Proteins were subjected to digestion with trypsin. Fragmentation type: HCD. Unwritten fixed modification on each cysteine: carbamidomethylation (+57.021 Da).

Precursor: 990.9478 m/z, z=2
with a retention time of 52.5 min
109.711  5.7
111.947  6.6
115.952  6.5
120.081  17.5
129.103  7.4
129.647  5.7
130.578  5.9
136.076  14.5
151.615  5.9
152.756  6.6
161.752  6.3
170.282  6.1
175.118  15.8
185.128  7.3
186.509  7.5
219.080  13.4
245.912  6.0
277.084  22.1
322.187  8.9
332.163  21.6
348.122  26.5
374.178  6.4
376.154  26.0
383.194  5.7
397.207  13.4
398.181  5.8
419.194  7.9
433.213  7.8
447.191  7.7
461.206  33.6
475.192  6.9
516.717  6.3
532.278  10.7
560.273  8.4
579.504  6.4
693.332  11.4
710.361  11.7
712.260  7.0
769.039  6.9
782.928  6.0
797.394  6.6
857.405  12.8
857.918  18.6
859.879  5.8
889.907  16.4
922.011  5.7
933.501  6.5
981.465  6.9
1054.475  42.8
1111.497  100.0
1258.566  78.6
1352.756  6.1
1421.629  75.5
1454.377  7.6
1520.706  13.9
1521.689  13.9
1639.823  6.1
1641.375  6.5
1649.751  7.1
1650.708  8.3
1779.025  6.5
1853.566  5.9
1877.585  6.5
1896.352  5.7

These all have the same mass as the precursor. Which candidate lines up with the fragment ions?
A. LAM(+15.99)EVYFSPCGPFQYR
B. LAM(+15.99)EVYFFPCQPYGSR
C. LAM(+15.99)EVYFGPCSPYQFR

Chosen: C (LAM(+15.99)EVYFGPCSPYQFR).

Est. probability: 0.99
Peak annotations:
120.081 → immonium F
136.076 → immonium Y
175.118 → y1+
185.128 → b2+
219.080 → int(AM(+15.99))
277.084 → int(M(+15.99)E)
322.187 → y2+
332.163 → b3+
348.122 → int(AM(+15.99)E)
376.154 → int(M(+15.99)EV)
397.207 → b4-CH4SO+
433.213 → a4+
447.191 → int(AM(+15.99)EV)
461.206 → b4+
532.278 → a5+
560.273 → b5+
693.332 → y5-NH3+
710.361 → y5+
797.394 → y6+
1054.475 → y8+
1111.497 → y9+
1258.566 → y10+
1421.629 → y11+
1520.706 → y12+
1649.751 → y13+